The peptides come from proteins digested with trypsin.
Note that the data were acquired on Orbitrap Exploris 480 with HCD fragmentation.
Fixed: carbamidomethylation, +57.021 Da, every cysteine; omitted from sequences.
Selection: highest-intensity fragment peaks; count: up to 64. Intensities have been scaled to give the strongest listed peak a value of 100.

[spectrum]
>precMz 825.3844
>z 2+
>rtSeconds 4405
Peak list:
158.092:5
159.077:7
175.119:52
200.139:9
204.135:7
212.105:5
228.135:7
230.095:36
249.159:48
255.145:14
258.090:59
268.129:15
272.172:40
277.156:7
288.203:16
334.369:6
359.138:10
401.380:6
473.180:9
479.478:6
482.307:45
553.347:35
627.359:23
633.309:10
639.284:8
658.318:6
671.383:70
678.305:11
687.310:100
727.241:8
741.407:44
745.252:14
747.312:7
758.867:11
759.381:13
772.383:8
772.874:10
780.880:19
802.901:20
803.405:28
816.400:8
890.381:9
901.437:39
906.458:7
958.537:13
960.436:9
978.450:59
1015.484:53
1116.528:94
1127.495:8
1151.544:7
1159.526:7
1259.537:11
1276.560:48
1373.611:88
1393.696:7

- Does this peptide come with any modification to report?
  Modifications to report: none.

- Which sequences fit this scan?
  LYPCTNCGMAPLPR
How sure: 99%

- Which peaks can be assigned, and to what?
    158.092 y_1-NH3
  175.119 y_1
  230.095 internal PC-CO
  249.159 a_2
  255.145 y_2-NH3
  258.090 internal PC
  272.172 y_2
  277.156 b_2
  359.138 internal PCT
  473.180 internal PCTN
  482.307 y_4
  553.347 y_5
  678.305 y_12-H2O 2+
  687.310 y_12 2+
  741.407 y_7
  901.437 y_8
  1015.484 y_9
  1116.528 y_10
  1259.537 y_11-NH3
  1276.560 y_11
  1373.611 y_12

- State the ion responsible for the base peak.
  The ion at m/z 687.310 is y_12 2+, corresponding to the last 12 residues (PCTNCGMAPLPR), charge 2+.

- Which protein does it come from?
  5-methyltetrahydropteroyltriglutamate-homocysteine methyltransferase (metE, Q1LD42), residues 306 to 319.